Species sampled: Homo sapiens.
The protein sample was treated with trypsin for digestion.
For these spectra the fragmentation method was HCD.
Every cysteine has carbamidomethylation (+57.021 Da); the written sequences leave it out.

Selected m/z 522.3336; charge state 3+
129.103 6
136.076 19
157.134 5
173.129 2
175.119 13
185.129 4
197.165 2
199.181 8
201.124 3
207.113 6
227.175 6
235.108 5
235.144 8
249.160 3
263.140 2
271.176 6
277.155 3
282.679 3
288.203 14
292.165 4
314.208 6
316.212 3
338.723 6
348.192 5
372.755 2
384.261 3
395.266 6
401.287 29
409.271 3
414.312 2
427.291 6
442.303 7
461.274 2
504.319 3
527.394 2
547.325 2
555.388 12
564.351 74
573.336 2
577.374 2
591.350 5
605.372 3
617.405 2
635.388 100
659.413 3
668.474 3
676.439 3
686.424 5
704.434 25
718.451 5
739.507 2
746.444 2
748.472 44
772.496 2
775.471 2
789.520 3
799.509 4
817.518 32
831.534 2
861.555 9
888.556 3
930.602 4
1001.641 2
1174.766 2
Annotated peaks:
y1 +R 175.119
y2 +I 288.203
y3 +L 401.287
y4 +Y 564.351
y4^2 282.679
y5 +A 635.388
y6 +L 748.472
y7 +L 861.555
y10 +SLL 1174.766
b2 +VY 263.140
b5 +KSL 591.350
b6 +L 704.434
b7 +L 817.518
b8 +L 930.602
b9 +A 1001.641
y2-NH3 271.176
y3-NH3 384.261
y4-NH3 547.325
b5-H2O 573.336
b6-H2O 686.424
b7-H2O 799.509
a2 235.144
a6 676.439
a7 789.520
LA-CO internal 157.134
SL-CO internal 173.129
LA internal 185.129
LL-CO internal 199.181
SL internal 201.124
AY-CO internal 207.113
LL internal 227.175
AY internal 235.108
YL-CO internal 249.160
YL internal 277.155
YK internal 292.165
SLL internal 314.208
LAY internal 348.192
SLLL internal 427.291
KSLL internal 442.303
LLAY internal 461.274
immonium Y 136.076
Candidate: VYKSLLLLAYLIR (firm, 98%)
Theoretical neutral mass: 1563.9752 Da
Mass error: +2.4 ppm
Share of listed intensity explained: 86%
Bond coverage: 10 of 12
Protein: Clathrin interactor 1 (CLINT1, Q14677)
Taxon: Homo sapiens
Observed mass: 1563.979 Da
Order taken from the database: V1-Y2, S4-L5